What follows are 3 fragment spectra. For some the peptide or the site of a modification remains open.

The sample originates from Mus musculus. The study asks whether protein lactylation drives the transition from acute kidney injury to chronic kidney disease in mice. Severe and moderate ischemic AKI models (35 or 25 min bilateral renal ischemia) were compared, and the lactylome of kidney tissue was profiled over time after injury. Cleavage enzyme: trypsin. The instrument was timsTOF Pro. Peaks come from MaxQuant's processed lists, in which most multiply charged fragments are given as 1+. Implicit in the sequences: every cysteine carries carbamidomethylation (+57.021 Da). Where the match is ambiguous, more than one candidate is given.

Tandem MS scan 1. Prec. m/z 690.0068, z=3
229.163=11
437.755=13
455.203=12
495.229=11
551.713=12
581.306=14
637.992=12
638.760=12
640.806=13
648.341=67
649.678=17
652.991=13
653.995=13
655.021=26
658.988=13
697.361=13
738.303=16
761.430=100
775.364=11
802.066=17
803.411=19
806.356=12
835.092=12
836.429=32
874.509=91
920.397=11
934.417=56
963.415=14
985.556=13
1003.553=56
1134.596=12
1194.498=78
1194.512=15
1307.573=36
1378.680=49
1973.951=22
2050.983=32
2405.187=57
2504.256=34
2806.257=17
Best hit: AM[+15.9949]KDEEK[+86.0368]MEILEMQLK
Certainty: 0.35
Ions assigned: y6 = 761.430 | y7 = 874.509 | b9 = 1194.498 | y5 = 648.341 | b7 = 934.417 | y8 = 1003.553 | b10 = 1307.573 | y7(2+) = 437.755 | y8-H2O = 985.556 | y9 = 1134.596 | b12(2+) = 775.364

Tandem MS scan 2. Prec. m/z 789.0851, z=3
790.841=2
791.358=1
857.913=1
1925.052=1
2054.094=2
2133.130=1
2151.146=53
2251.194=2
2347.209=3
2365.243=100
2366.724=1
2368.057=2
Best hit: DVPENLHK[+86.0368]MAEHNLLLHLR
Certainty: 0.30
Ions assigned: precursor = 2365.243 | y17 = 2151.146 | y16 = 2054.094 | y15 = 1925.052 | b14(2+) = 857.913 | y17-H2O = 2133.130

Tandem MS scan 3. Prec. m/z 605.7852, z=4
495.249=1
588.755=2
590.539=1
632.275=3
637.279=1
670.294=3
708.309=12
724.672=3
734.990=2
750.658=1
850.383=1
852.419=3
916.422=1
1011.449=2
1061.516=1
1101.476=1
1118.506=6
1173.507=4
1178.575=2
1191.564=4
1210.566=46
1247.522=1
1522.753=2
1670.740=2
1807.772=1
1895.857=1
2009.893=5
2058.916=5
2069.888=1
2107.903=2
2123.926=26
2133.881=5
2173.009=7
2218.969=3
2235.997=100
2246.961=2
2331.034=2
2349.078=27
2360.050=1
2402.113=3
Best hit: ALLNNSHYYHM[+15.9949]AHGK[+72.0211]DFASR
Certainty: 0.30
Ions assigned: y18 = 2235.997 | precursor(2+) = 1210.566 | y19 = 2349.078 | y17(3+) = 708.309 | y18(2+) = 1118.506 | y17-CH4SO = 2058.916 | y7 = 852.419 | y18-NH3 = 2218.969 | y15(3+) = 632.275 | y16(3+) = 670.294 | y13 = 1670.740 | y8(2+) = 495.249